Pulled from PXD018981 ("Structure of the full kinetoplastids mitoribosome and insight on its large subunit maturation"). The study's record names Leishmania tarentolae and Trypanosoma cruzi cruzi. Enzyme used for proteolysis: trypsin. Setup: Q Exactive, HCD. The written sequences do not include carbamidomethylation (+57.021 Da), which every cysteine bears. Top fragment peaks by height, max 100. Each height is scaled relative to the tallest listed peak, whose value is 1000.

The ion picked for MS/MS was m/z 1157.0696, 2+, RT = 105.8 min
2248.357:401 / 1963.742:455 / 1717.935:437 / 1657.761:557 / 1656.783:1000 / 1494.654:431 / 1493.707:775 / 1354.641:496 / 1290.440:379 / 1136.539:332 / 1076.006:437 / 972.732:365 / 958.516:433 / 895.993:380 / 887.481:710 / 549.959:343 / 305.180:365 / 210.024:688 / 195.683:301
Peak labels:
mz,ion
305.18,y3+
887.48,y8+
958.52,y9+
1493.71,y14+
1656.78,y15+
Rank 1: GTGQLSIYGESFDAPEEVKASK
Certainty: toss-up, 60%
Not ruled out: none found